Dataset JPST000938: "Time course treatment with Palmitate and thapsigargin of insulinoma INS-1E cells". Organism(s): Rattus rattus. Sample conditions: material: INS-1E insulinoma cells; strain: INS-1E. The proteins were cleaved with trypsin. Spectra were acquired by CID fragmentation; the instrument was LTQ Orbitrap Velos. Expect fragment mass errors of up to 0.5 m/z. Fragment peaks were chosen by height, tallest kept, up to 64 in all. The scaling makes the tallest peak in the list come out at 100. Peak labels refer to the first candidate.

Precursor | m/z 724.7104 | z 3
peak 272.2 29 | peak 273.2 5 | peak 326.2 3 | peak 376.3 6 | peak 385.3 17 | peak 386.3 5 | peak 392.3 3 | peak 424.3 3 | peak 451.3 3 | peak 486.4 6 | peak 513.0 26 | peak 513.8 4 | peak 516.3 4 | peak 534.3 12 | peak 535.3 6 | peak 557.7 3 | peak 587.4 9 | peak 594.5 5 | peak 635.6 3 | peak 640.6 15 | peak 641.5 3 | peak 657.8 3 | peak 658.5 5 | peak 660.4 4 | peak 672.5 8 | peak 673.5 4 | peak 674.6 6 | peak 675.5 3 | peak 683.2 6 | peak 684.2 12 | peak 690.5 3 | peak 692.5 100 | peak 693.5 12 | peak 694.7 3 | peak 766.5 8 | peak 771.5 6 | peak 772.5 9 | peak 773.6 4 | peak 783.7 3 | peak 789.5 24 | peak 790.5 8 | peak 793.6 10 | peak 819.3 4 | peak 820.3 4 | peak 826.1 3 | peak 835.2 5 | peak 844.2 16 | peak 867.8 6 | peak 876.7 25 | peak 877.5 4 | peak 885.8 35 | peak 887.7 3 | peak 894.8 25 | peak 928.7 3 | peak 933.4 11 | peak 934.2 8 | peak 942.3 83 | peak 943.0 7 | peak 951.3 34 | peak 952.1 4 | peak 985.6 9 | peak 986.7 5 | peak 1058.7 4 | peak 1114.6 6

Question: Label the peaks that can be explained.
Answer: 272.2 (y2) | 385.3 (y3) | 486.4 (y4) | 587.4 (y5) | 772.5 (y7) | 1058.7 (y10) | 594.5 (y11^2+) | 692.5 (y13^2+) | 376.3 (b1) | 534.3 (b3) | 789.5 (b6) | 985.6 (b8) | 1114.6 (b9) | 793.6 (b14^2+) | 844.2 (b15^2+) | 894.8 (b16^2+) | 951.3 (b17^2+) | 516.3 (b3-H2O) | 885.8 (b16-H2O^2+) | 942.3 (b17-H2O^2+) | 386.3 (y3 M+1) | 773.6 (y7 M+1) | 790.5 (b6 M+1) | 986.7 (b8 M+1)

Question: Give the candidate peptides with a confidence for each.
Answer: (itraq8)-AGTPASPVEGNDGQTTLPR
Confidence in the match: 0.99